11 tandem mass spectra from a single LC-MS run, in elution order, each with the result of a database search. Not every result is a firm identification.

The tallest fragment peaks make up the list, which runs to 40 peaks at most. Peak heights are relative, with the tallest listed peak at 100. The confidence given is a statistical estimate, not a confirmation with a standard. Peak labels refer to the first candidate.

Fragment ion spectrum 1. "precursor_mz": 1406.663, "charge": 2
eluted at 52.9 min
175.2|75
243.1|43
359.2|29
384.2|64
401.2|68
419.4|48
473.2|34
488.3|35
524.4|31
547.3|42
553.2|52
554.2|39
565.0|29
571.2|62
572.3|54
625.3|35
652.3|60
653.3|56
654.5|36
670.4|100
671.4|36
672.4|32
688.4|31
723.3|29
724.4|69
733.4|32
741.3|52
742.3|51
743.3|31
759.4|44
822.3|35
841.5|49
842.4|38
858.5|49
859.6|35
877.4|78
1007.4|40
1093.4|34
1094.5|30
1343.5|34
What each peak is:
y4	419.4
y5	547.3
y7	733.4
y9	877.4
b4	401.2
b5	488.3
b7	688.4
b8	759.4
b9	858.5
y2-H2O	243.1
b6-H2O	571.2
b7-H2O	670.4
b8-H2O	741.3
b7-H2O 13C	671.4
b9 13C	859.6
Interpretation: SAQNSTVAVASQPTITYSEGSGEQSANK [90%]
Share of listed intensity explained: 42%
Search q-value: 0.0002
Measured neutral mass: 2811.311 Da

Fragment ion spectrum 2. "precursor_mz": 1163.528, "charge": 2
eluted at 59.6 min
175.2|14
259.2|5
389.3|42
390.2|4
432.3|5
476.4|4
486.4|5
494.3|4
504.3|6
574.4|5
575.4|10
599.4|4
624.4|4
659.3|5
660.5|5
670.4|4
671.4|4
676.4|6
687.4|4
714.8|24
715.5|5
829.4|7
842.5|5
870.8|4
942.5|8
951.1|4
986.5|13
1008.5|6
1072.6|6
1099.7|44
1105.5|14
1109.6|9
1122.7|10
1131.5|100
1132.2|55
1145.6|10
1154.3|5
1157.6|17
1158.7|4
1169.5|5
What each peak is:
y1	175.2
y3	389.3
y5	575.4
y6	676.4
y9	986.5
y11	1157.6
y13 2+	714.8
y16 2+	829.4
b10	1169.5
y2-NH3	259.2
y4-H2O	486.4
y6-NH3	659.3
a4	494.3
y3 13C	390.2
y11 13C	1158.7
Interpretation: FTSWM[Oxidation]GGDRDGNPNVTADITR [90%]
Share of listed intensity explained: 33%
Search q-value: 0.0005
Measured neutral mass: 2325.041 Da

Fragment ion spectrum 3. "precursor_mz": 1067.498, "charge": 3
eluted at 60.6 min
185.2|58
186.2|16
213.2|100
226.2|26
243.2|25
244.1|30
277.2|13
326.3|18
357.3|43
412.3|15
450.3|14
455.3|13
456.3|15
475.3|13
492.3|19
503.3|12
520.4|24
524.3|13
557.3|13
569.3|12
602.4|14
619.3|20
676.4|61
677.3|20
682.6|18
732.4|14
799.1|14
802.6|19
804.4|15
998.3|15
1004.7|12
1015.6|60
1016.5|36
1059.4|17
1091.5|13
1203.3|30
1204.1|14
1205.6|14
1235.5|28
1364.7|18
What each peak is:
y4	450.3
y6	676.4
y7	804.4
y9	1015.6
y12 2+	682.6
y22 2+	1235.5
b2	213.2
b3	326.3
b4	455.3
b5	569.3
b6	732.4
y2-H2O	244.1
y24-H2O 2+	1364.7
a2	185.2
y6 13C	677.3
y9 13C	1016.5
Interpretation: LVIENYPQGESEMVTM[Oxidation]PNHPNKPEMGSR [50%]; else LVIENYPQGESEM[Oxidation]VTMPNHPNKPEMGSR [40%]
Localization is not certain.
Measured neutral mass: 3199.472 Da

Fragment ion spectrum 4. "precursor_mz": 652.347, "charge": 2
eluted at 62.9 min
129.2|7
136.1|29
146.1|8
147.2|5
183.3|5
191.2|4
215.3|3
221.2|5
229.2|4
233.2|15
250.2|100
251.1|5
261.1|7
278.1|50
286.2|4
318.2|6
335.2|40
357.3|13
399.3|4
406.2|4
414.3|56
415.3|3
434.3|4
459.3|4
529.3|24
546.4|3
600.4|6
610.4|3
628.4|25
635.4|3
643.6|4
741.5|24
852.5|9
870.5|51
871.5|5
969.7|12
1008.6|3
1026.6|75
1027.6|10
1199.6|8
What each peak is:
y1	147.2
y3	357.3
y4	414.3
y5	529.3
y6	628.4
y7	741.5
y8	870.5
y9	969.7
y10	1026.6
b2	278.1
b3	335.2
b4	434.3
y1-H2O	129.2
y6-H2O	610.4
y8-H2O	852.5
y10-H2O	1008.6
b2-NH3	261.1
b3-NH3	318.2
b5-NH3	546.4
a2	250.2
a4	406.2
parent-H2O 2+	643.6
Imm-Y	136.1
y4 13C	415.3
y8 13C	871.5
y10 13C	1027.6
Interpretation: NYGVEIVDGPLK [99%]
Share of listed intensity explained: 88%
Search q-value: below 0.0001
Measured neutral mass: 1302.679 Da

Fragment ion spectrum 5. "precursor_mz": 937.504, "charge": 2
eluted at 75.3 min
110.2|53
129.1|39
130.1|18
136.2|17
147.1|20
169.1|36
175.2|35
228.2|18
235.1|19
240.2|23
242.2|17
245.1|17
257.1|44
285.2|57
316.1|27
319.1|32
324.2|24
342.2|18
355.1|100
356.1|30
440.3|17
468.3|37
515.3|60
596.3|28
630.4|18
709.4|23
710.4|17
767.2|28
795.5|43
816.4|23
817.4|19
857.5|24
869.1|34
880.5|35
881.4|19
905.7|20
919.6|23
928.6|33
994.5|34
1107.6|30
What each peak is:
y1	175.2
y4	515.3
y5	630.4
y7	857.5
y8	994.5
y9	1107.6
y14 2+	795.5
y15 2+	869.1
b2	285.2
b3	342.2
b8	880.5
y12-H2O 2+	709.4
b3-H2O	324.2
a2	257.1
b7 or y13 2+	767.2
parent-H2O 2+	928.6
b8 13C	881.4
Interpretation: HFGPTQVLHNIDLNIR [99%]
Share of listed intensity explained: 46%
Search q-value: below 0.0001
Measured neutral mass: 1872.993 Da

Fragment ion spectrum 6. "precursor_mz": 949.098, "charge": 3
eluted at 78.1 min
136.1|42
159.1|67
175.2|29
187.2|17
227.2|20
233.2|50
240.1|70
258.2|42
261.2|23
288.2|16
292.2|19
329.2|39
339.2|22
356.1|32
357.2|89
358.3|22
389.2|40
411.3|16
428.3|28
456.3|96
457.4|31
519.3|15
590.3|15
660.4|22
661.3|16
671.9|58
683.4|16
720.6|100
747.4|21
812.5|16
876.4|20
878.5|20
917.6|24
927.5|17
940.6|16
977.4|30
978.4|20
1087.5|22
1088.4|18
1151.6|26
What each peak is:
y1	175.2
y2	288.2
y6	660.4
y7	747.4
y8	876.4
y10	1151.6
b3	258.2
b4	357.2
y16-H2O 2+	927.5
b3-H2O	240.1
b4-H2O	339.2
a4	329.2
a5	428.3
y4 or b5	456.3
Imm-Y	136.1
b4 13C	358.3
Interpretation: GSLVVPEEYAC[Carbamidomethyl]QVYVC[Carbamidomethyl]DESGM[Oxidation]PALR [90%]
Share of listed intensity explained: 46%
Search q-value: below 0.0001
Measured neutral mass: 2844.272 Da

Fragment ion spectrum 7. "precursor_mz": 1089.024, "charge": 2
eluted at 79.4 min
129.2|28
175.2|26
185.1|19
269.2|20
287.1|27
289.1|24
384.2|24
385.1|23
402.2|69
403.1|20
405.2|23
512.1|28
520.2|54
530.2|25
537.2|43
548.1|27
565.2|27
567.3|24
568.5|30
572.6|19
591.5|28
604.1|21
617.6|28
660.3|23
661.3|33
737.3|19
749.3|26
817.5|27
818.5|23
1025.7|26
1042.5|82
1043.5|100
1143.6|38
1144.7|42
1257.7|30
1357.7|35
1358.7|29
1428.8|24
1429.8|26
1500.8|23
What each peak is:
y1	175.2
y2	289.1
y4	567.3
y6	817.5
y8	1042.5
y9	1143.6
y9 2+	572.6
y11	1357.7
y12	1428.8
b3	287.1
b4	402.2
b5	565.2
b7	749.3
b3-H2O	269.2
b4-H2O	384.2
b5-NH3	548.1
b6-H2O	660.3
b6-NH3	661.3
a5	537.2
b4 13C	403.1
y11 13C	1358.7
y12 13C	1429.8
Interpretation: DGNDYLAATITPQHLMFNR [99%]
Share of listed intensity explained: 55%
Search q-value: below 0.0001
Measured neutral mass: 2176.033 Da

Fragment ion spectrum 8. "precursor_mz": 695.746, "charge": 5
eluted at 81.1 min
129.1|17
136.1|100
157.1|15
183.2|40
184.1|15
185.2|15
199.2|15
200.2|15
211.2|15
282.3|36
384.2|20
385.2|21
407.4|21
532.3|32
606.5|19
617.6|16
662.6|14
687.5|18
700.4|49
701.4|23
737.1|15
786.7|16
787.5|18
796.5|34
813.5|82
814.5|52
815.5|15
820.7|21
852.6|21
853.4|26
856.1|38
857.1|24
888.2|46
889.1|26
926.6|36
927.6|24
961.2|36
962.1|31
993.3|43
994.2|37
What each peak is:
y7	853.4
y10 2+	617.6
y14 2+	852.6
y17 2+	993.3
y17 3+	662.6
b4	385.2
b5	532.3
b7	700.4
b8	813.5
b8 2+	407.4
b9	926.6
y2-H2O	200.2
y1-H2O or b3 2+	129.1
y24 3+ or y15 2+	888.2
Imm-Y	136.1
b7 13C	701.4
b8 13C	814.5
b9 13C	927.6
Interpretation: AANKFPAIIYGGSEAPIAIELDHDQVM[Oxidation]NM[Oxidation]QAK [90%]
Share of listed intensity explained: 55%
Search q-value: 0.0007
Measured neutral mass: 3473.694 Da

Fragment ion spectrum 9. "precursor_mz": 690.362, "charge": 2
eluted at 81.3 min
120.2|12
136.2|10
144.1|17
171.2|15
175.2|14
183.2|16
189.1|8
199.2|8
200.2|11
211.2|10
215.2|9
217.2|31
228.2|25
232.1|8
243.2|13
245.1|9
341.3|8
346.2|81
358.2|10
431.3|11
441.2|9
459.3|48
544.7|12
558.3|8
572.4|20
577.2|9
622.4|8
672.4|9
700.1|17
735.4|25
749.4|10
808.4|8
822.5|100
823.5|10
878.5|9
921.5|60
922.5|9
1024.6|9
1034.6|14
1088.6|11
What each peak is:
y1	175.2
y3	346.2
y5	572.4
y6	735.4
y7	822.5
y8	921.5
b2	217.2
b5	558.3
b7	808.4
b2-H2O	199.2
b4-H2O	441.2
a2	189.1
a4	431.3
y4 or b4	459.3
b9 or y9	1034.6
Imm-Y	136.2
y7 13C	823.5
y8 13C	922.5
Interpretation: TDELVSYLIGNR [99%]
Share of listed intensity explained: 65%
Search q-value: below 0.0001
Measured neutral mass: 1378.709 Da

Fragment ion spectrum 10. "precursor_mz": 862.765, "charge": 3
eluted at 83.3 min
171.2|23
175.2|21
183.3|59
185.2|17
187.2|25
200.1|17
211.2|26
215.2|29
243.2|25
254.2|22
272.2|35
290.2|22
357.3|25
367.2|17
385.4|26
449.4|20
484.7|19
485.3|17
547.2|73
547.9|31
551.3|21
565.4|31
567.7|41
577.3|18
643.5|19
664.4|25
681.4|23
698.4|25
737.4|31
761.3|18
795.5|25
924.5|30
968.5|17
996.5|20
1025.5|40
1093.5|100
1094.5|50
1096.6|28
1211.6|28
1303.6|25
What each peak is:
y4	551.3
y6	737.4
y10 2+	547.2
b2	243.2
b9 2+	485.3
b6-H2O	681.4
b23-H2O 2+	1211.6
a2	215.2
Interpretation: IEQDNVAQATTIPIPGSNGEFAWK [60%]; else other [40%]
Measured neutral mass: 2585.273 Da

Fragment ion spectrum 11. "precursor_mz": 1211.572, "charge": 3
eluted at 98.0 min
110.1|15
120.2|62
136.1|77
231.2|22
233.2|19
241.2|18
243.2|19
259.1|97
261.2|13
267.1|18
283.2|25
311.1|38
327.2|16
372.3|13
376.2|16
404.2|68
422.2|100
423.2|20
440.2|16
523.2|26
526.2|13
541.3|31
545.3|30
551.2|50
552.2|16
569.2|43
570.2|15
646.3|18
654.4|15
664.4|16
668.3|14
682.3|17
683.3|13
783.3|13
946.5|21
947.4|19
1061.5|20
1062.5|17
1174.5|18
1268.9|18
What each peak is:
y4	545.3
y5	646.3
y8	946.5
y9	1061.5
y10	1174.5
y23 2+	1268.9
b2	259.1
b3	422.2
b4	569.2
b5	682.3
y2-H2O	261.2
b2-H2O	241.2
b3-H2O	404.2
b4-H2O	551.2
b5-H2O	664.4
a4	541.3
a5	654.4
a6	783.3
Imm-H	110.1
Imm-F	120.2
Imm-Y	136.1
b3 13C	423.2
b4-H2O 13C	552.2
b4 13C	570.2
y9 13C	1062.5
Interpretation: EEYFIEGTQPTQQAVHEVGTTIIDNGETHELF [90%]
Share of listed intensity explained: 74%
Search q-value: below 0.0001
Measured neutral mass: 3631.694 Da

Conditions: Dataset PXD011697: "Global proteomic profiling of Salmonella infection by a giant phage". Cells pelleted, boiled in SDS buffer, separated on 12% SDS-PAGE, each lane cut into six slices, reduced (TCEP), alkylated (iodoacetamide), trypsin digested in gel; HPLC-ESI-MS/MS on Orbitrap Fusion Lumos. Sample details: organism: Salmonella enterica serovar Typhimurium; material: cells; medium: M9CA medium with glucose. The peptides come from proteins digested with trypsin. The experiment used Orbitrap Fusion Lumos as its mass spectrometer. Expect fragment mass errors of up to 0.5 m/z.